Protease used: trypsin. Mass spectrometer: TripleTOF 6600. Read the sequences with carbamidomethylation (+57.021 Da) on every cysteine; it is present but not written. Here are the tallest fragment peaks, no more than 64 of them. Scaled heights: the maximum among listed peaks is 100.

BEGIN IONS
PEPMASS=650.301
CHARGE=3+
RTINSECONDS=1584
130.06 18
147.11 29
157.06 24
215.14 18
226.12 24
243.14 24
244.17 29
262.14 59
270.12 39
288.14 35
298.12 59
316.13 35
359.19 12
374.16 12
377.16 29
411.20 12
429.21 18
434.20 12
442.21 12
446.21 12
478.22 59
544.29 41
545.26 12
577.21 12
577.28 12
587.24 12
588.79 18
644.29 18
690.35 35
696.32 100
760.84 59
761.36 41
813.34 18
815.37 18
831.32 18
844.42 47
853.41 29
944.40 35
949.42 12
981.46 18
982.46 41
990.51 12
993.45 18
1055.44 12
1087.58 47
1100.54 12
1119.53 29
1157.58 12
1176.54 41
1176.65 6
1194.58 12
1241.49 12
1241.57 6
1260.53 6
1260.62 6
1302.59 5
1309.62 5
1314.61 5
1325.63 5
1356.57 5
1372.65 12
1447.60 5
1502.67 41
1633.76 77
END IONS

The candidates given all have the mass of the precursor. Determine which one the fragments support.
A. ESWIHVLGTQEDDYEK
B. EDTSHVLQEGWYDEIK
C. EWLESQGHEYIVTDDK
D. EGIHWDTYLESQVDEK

C
Per candidate, the matched b and y ions number 1 for A, 3 for B, 15 for C and 1 for D.

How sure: 99%
Ions assigned: 147.11 y1, 262.14 y2, 288.14 a2, 298.12 b2-H2O, 316.13 b2, 377.16 y3, 411.20 b3-H2O, 429.21 b3, 478.22 y4, 545.26 y14(3+), 577.28 y5, 588.79 y10(2+), 644.29 prec-H2O(3+), 696.32 y12(2+), 760.84 y13(2+), 813.34 b7-NH3, 853.41 y7, 949.42 b8-H2O, 982.46 y8, 1119.53 y9, 1176.54 y10, 1241.49 b10-H2O, 1502.67 y13-H2O, 1633.76 y14